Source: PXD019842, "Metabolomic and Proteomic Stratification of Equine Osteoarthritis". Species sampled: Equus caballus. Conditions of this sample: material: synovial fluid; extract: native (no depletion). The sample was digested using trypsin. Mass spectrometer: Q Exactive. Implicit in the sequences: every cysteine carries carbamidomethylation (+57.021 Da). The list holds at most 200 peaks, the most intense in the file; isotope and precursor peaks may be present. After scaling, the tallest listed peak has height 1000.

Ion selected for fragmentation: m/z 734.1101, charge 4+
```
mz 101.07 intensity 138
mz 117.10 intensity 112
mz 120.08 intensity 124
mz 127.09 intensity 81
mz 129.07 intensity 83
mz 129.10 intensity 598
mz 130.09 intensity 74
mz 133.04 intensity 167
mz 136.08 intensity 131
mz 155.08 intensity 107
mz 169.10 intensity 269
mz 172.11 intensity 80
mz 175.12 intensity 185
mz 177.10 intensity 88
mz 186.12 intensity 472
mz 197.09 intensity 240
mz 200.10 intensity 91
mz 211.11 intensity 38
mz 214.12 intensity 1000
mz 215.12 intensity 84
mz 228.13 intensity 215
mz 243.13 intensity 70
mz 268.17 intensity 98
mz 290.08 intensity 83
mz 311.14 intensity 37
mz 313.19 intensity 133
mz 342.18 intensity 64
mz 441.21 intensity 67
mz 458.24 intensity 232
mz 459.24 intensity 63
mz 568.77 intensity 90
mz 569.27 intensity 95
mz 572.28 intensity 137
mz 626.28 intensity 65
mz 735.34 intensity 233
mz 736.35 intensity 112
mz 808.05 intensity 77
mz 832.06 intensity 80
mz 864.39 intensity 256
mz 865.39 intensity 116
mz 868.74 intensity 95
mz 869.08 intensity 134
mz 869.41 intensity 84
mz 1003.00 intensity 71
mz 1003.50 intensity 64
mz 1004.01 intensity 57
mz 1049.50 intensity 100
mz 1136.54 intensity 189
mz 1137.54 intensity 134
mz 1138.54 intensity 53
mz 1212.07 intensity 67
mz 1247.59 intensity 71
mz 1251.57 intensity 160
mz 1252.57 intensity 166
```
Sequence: VNVQAGACEGKLELNVDSGKEYNPGER
Estimated probability: 0.90
Elemental formula: C122H197N37O45S
Theoretical neutral mass: 2932.3985 Da
Protein match: C4a anaphylatoxin (LOC100059239, A0A9L0R7H5)
Measured neutral mass: 2932.411 Da
Stretches of unproven order: V1-N2, Q4-A5, G6-E9, G10-V16, G19-K20, E21-Y22, P24-E26
Marked peaks: y1 (175.12), y4 (458.24), y5 (572.28), y7 (864.39), y9 (1049.50), y10 (1136.54), y10(2+) (568.77), y11 (1251.57), y11(2+) (626.28), y18(2+) (1003.00), y22(3+) (808.05), b2 (214.12), b3 (313.19), y4-NH3 (441.21), b2-NH3 (197.09), a2 (186.12), int PG-CO (127.09), int AG (129.07), int PG (155.08), int QA-CO (172.11), int QA (200.10), int VQ (228.13), int LE (243.13), int CE (290.08), int NVQ (342.18), Imm-Q (101.07), Imm-C(cam) (133.04), Imm-Y (136.08), b2 isotope (215.12), y4 isotope (459.24), y10(2+) isotope (569.27), y7 isotope (865.39), y18(2+) isotope (1003.50), y18(2+) 2nd isotope (1004.01), y10 isotope (1137.54), y11 isotope (1252.57)